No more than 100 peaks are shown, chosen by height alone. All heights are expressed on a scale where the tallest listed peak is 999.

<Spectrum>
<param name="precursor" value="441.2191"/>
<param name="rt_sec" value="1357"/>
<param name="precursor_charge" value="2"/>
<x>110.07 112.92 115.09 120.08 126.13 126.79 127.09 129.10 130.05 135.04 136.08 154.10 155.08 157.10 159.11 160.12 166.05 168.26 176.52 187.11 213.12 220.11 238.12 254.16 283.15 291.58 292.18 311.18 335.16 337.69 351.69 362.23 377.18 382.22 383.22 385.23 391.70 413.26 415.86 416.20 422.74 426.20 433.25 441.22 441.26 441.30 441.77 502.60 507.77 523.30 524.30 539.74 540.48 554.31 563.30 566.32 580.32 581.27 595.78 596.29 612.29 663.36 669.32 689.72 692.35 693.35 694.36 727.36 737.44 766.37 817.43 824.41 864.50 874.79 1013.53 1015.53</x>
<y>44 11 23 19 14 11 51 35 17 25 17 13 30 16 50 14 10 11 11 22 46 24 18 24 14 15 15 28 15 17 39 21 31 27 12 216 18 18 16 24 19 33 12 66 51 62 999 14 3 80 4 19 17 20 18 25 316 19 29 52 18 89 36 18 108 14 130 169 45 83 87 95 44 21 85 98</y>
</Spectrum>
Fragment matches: y2 213.12; y5 523.30; y6 580.32; y7 727.36; y8 824.41; b2 155.08; b6 612.29; b7 669.32; b7^2+ 335.16; b8 766.37; y6-NH3 563.30; y7-CH4SO 663.36; b3-CH4SO 238.12; a2 127.09; precursor^2+ 441.22; GPR internal 311.18; y5 isotope 524.30
Likeliest peptide: GPM(ox)GPRGPP - 99%
PTMs: oxidation on M3
Calculated monoisotopic mass: 880.4225 Da
Precursor mass error: +1.3 ppm
Matched intensity: 28%
Bonds covered: 7 of 8
Observed mass: 880.424 Da

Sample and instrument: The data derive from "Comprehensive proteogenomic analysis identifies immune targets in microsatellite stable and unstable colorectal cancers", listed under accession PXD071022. Origin (species): Homo sapiens. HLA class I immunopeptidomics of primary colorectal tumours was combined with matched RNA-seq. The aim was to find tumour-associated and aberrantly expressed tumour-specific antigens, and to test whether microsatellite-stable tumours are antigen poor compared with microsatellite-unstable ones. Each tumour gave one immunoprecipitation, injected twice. Digestion enzyme: none used. For these measurements the instrument was Orbitrap Ascend.